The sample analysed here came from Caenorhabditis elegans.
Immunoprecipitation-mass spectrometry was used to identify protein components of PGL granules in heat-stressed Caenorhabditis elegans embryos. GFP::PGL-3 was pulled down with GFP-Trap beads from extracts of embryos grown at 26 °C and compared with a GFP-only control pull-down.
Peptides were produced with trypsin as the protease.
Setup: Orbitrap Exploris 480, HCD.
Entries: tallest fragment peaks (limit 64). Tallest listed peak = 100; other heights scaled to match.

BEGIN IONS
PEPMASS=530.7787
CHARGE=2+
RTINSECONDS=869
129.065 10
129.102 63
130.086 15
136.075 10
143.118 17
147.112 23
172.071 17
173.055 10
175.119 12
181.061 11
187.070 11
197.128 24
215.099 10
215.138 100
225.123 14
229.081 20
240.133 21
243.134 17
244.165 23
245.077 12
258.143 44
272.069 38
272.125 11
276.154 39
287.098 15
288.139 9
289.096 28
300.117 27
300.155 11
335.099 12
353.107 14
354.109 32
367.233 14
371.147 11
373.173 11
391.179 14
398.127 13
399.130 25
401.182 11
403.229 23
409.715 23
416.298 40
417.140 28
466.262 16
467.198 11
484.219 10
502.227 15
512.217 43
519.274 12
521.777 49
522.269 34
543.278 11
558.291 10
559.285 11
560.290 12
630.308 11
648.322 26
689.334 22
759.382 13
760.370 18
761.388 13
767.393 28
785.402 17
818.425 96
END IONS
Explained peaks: 147.112 = y1, 276.154 = y2, 391.179 = y3, 519.274 = y4, 648.322 = y5, 818.425 = y7, 409.715 = y7^2, 466.262 = y8^2, 243.134 = b2, 300.155 = b3, 785.402 = b7, 129.102 = y1-18, 130.086 = y1-17, 258.143 = y2-18, 373.173 = y3-18, 630.308 = y5-18, 225.123 = b2-18, 767.393 = b7-18, 215.138 = a2, 521.777 = parent-18^2, 522.269 = parent-17^2, 245.077 = internal DE
Proposed peptide: ELGIEKDEK
Assignment confidence: 99%
Runners-up: nothing close
Modifications: none | Molecular formula: C45H77N11O18 | Calculated mass: 1059.5448 Da | Mass error: -1.8 ppm | Share of listed intensity explained: 48% | Backbone bonds with an ion: 8 of 8 | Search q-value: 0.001 | Protein's organism: Caenorhabditis elegans | Residues whose order the peaks leave open: none